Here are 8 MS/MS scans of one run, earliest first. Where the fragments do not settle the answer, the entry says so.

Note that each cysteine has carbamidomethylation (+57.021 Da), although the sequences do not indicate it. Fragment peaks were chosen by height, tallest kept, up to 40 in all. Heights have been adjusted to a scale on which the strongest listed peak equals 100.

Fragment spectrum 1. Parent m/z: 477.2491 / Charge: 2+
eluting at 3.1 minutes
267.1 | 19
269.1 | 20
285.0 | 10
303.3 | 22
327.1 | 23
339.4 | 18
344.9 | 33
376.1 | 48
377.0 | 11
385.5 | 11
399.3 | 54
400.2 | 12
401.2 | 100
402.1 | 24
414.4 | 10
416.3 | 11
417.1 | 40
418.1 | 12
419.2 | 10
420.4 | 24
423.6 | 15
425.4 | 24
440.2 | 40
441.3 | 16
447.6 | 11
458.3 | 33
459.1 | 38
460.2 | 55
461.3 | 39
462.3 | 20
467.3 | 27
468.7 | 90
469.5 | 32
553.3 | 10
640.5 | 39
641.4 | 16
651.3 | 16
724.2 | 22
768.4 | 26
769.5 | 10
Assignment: NAQSIHQR (prob. 99%)
Mods: none; Chemical formula: C38H64N16O13; Bonds covered: 6 of 7; Source protein: Neutrophil cytosol factor 1 (Ncf1, Q09014); Location: 308-315; Measured neutral mass: 952.484 Da; Order taken from the database: Q7-R8
Peak annotations:
303.3  y2
401.2  b4
402.1  b4 isotope
420.4  y7^2
440.2  y3
441.3  y3 isotope
553.3  y4
640.5  y5
641.4  y5 isotope
651.3  b6
768.4  y6
769.5  y6 isotope

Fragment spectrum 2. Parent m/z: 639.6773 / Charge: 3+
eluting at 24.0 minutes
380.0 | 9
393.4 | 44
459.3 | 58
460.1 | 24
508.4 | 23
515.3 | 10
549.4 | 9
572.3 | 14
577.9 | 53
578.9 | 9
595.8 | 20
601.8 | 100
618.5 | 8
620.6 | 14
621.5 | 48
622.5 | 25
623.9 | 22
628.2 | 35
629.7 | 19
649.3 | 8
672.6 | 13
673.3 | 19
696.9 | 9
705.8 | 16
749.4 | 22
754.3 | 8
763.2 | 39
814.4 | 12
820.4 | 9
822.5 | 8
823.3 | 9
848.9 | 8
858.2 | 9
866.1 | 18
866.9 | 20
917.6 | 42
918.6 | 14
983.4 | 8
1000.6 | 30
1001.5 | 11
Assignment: ESPMVLELTPQIIQYR (prob. 60%)
Measured neutral mass: 1916.010 Da
Peak annotations:
459.3  y7^2
549.4  b10^2
820.4  y6
917.6  y7
918.6  y7 isotope
1000.6  b9
1001.5  b9 isotope

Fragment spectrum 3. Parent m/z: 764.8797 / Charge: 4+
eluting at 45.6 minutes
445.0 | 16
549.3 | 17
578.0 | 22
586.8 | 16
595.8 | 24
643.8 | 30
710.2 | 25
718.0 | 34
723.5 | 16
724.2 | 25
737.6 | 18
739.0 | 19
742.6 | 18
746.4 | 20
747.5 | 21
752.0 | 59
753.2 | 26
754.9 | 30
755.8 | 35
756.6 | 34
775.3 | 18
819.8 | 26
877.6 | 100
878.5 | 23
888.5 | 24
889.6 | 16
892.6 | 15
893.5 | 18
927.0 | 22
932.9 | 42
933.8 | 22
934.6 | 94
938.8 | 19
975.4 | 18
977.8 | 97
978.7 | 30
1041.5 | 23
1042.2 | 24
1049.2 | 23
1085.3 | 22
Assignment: SGYKIPELSQSLDYIQVM[+15.9949]TYDLHDPK (prob. 90%)
Mods: oxidation on M18; Chemical formula: C137H210N32O45S; Bonds covered: 10 of 25; Measured neutral mass: 3055.490 Da; Order taken from the database: S1-I5, P6-E7, Y14-Y20, D21-D24, P25-K26
Peak annotations:
445.0  b8^2
549.3  b5
595.8  b11^2
710.2  b13^2
724.2  y6
775.3  b7
819.8  y13^2
877.6  y14^2
888.5  b8
889.6  b8 isotope
938.8  b24^3
975.4  b9
977.8  y16^2
1041.5  y17^2
1085.3  y18^2

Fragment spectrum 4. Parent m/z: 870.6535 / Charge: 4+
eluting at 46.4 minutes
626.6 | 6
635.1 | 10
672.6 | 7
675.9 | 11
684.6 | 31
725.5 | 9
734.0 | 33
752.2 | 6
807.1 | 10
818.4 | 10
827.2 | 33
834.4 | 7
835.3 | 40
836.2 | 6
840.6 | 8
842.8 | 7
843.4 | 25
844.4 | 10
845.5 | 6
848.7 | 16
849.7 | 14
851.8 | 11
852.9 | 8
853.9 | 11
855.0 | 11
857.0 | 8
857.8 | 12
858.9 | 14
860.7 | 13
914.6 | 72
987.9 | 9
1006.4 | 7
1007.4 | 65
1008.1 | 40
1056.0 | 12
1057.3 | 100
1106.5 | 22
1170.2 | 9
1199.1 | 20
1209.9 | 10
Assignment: AQWLKDNNLGGAVVWPLDM[+15.9949]DDFSGSFCHQR (prob. 90%)
Mods: oxidation on M19; Chemical formula: C153H223N43O47S2; Bonds covered: 6 of 29; Source protein: Chitinase-like protein 3 (Chil3, O35744); Location: 346-375; Measured neutral mass: 3478.585 Da; Order taken from the database: A1-L9, G10-A12, P16-G24, S25-R30
Peak annotations:
635.1  b12^2
684.6  b13^2
734.0  b14^2
827.2  b15^2
834.4  y6
914.6  y15^2
1007.4  y16^2
1057.3  y17^2
1106.5  y18^2
1199.1  y21^2

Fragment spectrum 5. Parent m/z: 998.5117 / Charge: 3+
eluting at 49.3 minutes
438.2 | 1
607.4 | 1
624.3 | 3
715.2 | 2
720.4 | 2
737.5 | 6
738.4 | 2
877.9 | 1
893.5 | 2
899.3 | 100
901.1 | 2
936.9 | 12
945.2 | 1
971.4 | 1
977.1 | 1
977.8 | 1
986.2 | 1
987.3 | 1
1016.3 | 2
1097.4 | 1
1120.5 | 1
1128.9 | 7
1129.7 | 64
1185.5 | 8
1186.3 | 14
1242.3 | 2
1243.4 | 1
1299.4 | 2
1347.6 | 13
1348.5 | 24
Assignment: GEIPNLLPEGSVDEDTKM[+15.9949]VLVNAVYFK (prob. 90%)
Mods: oxidation on M18; Chemical formula: C134H213N31O44S; Bonds covered: 5 of 26; Source protein: Plasminogen activator inhibitor 2, macrophage (Serpinb2, P12388); Location: 179-205; Measured neutral mass: 2992.513 Da; Order taken from the database: G1-E2, P4-N5, P8-K27
Peak annotations:
624.3  b6
720.4  b7-NH3
737.5  b7
738.4  b7 isotope
899.3  y24^3
936.9  y25^3
1128.9  y20^2
1185.5  y21^2
1242.3  y22^2
1347.6  y24^2

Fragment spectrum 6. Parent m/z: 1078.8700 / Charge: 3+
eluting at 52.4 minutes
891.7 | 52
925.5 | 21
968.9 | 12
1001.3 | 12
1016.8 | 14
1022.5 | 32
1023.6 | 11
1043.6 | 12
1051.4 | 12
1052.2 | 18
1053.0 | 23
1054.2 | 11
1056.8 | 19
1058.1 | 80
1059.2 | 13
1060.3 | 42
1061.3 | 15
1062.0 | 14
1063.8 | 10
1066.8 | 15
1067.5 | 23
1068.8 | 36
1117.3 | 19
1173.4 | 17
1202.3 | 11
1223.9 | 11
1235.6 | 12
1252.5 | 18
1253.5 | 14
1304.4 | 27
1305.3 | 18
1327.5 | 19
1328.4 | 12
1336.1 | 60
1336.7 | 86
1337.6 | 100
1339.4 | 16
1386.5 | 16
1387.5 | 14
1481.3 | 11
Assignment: GIYETPAGTILYHAHLDIEAFTM[+15.9949]DREVR (prob. 90%)
Mods: oxidation on M23; Chemical formula: C144H220N38O45S; Bonds covered: 6 of 27; Source protein: Argininosuccinate synthase (Ass1, P16460); Location: 280-307; Measured neutral mass: 3233.588 Da; Order taken from the database: G1-I2, Y3-T5, P6-G8, Y12-E26, V27-R28
Peak annotations:
1022.5  y26^3
1060.3  y17^2
1173.4  y19^2
1223.9  y20^2
1252.5  y10-NH3 or y21^2
1336.1  y23^2
1481.3  b26^2

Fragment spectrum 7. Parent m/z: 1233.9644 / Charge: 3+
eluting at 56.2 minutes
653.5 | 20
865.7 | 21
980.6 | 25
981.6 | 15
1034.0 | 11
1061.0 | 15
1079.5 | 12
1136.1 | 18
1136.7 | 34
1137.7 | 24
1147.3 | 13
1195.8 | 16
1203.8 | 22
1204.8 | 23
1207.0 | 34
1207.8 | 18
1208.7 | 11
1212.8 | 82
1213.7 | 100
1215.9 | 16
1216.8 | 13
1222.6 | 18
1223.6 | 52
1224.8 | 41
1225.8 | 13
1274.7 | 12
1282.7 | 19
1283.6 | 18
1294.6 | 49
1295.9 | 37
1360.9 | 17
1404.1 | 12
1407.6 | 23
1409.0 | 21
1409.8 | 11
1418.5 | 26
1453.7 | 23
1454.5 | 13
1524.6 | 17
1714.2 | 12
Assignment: VAQYM[+15.9949]ADVLEDSKDKVQENLLASGVDLVTYITR (prob. 90%)
Mods: oxidation on M5; Chemical formula: C161H263N41O56S; Bonds covered: 10 of 32; Source protein: V-type proton ATPase subunit C 1 (Atp6v1c1, Q9Z1G3); Location: 72-104; Measured neutral mass: 3698.871 Da; Order taken from the database: V1-D7, L9-L20, L27-V28, T29-R33
Peak annotations:
653.5  y5
865.7  y7
980.6  y8
981.6  y8 isotope
1079.5  y9
1136.7  y10
1137.7  y10 isotope
1147.3  b20^2
1203.8  b21^2
1223.6  y11
1224.8  y11 isotope
1282.7  y23^2 or b23^2
1294.6  y12
1360.9  b25^2
1404.1  y25^2
1407.6  y13
1418.5  b26^2
1453.7  y26^2
1524.6  b28^2

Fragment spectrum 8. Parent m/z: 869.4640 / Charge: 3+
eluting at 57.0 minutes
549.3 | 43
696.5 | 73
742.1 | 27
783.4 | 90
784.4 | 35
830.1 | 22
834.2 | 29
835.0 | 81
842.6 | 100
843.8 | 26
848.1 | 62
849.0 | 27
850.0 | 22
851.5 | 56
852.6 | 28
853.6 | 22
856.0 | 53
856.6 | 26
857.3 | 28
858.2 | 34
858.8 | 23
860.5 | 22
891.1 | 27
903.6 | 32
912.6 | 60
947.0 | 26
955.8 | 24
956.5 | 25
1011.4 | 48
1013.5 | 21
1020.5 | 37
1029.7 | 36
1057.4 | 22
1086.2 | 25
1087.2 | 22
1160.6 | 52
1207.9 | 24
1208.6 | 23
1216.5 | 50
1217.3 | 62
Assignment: KIENLEALTELEVLDISFNM[+15.9949]LR (prob. 90%)
Mods: oxidation on M20; Chemical formula: C115H192N28O38S; Bonds covered: 8 of 21; Source protein: Protein phosphatase 1 regulatory subunit 7 (Ppp1r7, Q3UM45); Location: 135-156; Measured neutral mass: 2605.370 Da; Order taken from the database: K1-V13, N19-M20
Peak annotations:
549.3  y4
696.5  y5
742.1  b13^2
783.4  y6
784.4  y6 isotope
856.0  b15^2
912.6  b16^2
947.0  b17-H2O^2
956.5  b17^2
1011.4  y8
1029.7  b18^2
1160.6  b20^2
1207.9  b21-H2O^2
1216.5  b21^2

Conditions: The sample is from Mus musculus. Recorded for this sample: run type: fraction series; material: bone marrow-derived macrophage conditioned medium; medium: serum-free medium; time: 24 hours culture; extract: SDS-PAGE gel slices, in-gel trypsin digest. The digest was prepared with trypsin. Spectra from LTQ Orbitrap. Fragments were measured at unit resolution, so match them within 0.5 m/z.